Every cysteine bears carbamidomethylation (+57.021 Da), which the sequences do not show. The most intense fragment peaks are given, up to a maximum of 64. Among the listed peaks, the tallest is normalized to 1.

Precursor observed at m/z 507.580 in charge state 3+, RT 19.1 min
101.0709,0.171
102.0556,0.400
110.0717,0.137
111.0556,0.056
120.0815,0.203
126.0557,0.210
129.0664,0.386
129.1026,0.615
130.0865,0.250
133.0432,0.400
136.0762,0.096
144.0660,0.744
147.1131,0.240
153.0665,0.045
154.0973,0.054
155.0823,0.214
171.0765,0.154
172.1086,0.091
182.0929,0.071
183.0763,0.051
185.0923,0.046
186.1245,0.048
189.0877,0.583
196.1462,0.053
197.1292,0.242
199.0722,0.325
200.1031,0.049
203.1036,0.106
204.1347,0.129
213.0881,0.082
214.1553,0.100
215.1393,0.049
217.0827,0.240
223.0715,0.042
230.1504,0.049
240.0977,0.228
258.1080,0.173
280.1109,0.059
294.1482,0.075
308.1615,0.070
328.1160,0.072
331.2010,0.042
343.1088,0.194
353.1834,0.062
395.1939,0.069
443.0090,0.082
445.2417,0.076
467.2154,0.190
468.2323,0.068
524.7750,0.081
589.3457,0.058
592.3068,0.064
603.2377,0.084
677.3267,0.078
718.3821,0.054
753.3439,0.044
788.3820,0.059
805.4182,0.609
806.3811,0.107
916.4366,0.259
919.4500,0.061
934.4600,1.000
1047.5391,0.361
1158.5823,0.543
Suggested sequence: DTEQIESERTQGK
Estimated probability: 99%
Modifications: none; Elemental formula: C60H101N19O27; Matched intensity: 52%; Bonds covered: 8 of 12; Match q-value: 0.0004; Measured neutral mass: 1519.718 Da; Order not fixed by the main ion series: D1-T2, E3-Q4, R9-Q11
Fragment assignments: imm(Q) at 101.07, imm(E) at 102.06, y1-H2O at 129.10, y1-NH3 at 130.09, y1 at 147.11, y2-H2O at 186.12, a2 at 189.09, b2-H2O at 199.07, y2 at 204.13, b2 at 217.08, internal EQ-H2O at 240.10, internal EQ at 258.11, b3-H2O at 328.12, y5 at 589.35, y6 at 718.38, y7 at 805.42, y8 at 934.46, y9 at 1047.54, y10-NH3 at 1158.58

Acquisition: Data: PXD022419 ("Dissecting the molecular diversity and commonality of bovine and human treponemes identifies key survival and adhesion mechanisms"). Experimental condition: material: cell pellet. Protease for the digest: trypsin. The experiment used Q Exactive as its mass spectrometer.